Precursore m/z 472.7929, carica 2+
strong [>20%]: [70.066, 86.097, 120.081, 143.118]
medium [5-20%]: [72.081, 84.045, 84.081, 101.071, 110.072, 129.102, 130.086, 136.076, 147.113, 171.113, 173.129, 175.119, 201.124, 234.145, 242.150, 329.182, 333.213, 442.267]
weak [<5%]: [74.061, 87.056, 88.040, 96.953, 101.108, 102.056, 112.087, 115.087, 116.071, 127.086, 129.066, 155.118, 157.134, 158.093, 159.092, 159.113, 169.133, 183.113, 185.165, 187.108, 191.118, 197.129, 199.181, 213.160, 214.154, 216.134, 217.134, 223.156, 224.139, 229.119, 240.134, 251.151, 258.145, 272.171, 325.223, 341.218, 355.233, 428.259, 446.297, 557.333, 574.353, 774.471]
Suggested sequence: GLSLQLVSK
Conf.: 99%
Formula: C42H77N11O13
Mass error: +1.1 ppm
Intensity explained: 75%
Cleavages seen: 7 of 8
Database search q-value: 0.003
Observed mass: 943.571 Da
Identified fragments:
| m/z | ion |
|---|---|
| 72.081 | Imm-V |
| 84.045 | Imm-Q-NH3 |
| 84.081 | Imm-K-NH3 |
| 86.097 | Imm-L/I |
| 101.071 | Imm-Q |
| 101.108 | Imm-K |
| 129.102 | y1-H2O |
| 130.086 | y1-NH3 |
| 143.118 | a2 |
| 147.113 | y1 |
| 159.113 | int VS-CO |
| 171.113 | b2 |
| 173.129 | int LS-CO |
| 183.113 | int LS-H2O |
| 185.165 | int LV-CO |
| 187.108 | int VS |
| 201.124 | int LS |
| 213.160 | int LV |
| 214.154 | int LQ-CO |
| 216.134 | y2-H2O |
| 234.145 | y2 |
| 240.134 | b3-H2O |
| 242.150 | int LQ |
| 258.145 | b3 |
| 329.182 | int SLQ |
| 333.213 | y3 |
| 341.218 | int QLV |
| 355.233 | int LQL |
| 442.267 | int LSLQ |
| 446.297 | y4 |
| 557.333 | y5-NH3 |
| 574.353 | y5 |
| 774.471 | y7 |

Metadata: Proteolysis: trypsin. Fragmentation was done with HCD.